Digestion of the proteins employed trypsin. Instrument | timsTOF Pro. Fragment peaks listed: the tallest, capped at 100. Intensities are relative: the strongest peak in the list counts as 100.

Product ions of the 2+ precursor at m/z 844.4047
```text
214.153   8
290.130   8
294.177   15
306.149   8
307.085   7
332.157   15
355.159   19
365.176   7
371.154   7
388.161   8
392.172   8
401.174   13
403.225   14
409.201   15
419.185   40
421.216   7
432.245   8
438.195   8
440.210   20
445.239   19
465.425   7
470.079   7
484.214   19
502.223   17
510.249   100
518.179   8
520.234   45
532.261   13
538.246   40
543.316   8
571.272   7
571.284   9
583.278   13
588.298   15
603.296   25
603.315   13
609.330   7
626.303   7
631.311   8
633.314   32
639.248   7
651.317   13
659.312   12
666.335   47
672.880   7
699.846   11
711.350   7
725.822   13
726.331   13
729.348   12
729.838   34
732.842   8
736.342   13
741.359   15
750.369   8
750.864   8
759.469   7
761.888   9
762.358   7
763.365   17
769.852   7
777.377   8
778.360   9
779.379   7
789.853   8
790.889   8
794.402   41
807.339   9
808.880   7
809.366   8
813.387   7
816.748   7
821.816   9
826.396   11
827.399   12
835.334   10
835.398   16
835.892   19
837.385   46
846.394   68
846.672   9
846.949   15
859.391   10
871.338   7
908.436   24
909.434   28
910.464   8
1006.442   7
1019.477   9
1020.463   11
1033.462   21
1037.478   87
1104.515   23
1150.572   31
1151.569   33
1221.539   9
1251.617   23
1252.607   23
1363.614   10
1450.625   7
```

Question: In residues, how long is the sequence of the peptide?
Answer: Peptide length = 15 residues.

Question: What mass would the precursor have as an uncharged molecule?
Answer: 1686.795 Da. Working: subtract the proton mass 1.00728 from the m/z, then multiply by 2.

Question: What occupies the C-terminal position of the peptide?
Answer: K (lysine).

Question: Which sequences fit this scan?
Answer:
1. STTFTIENQGVTDFK - confident, 99%

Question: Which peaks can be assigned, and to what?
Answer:
b3+: 290.13
y2+: 294.18
y3-NH3+: 392.17
y3+: 409.20
b4-H2O+: 419.19
y4+: 510.25
b5-H2O+: 520.23
b5+: 538.25
y5+: 609.33
y11++: 626.30
b6-H2O+: 633.31
b6+: 651.32
y6+: 666.34
y12++: 699.85
y13-H2O++: 741.36
y13++: 750.37
y13++ isotope: 750.86
b7-H2O+: 762.36
y7-NH3+: 777.38
y7+: 794.40
precursor-H2O++: 835.40
precursor-NH3++: 835.89
y8+: 908.44
y8+ isotope: 909.43
y9-H2O+: 1019.48
y9-NH3+: 1020.46
y9+: 1037.48
y10+: 1150.57
y10+ isotope: 1151.57
y11+: 1251.62

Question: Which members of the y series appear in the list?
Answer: y2, y3, y4, y5, y6, y7, y8, y9, y10, y11, y12 and y13.

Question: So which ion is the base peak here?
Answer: The ion y4+ accounts for m/z 510.249: the last 4 residues (TDFK), charge 1+.

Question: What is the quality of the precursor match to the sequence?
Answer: Since the calculated m/z is 844.4123, the error works out to -9.0 ppm.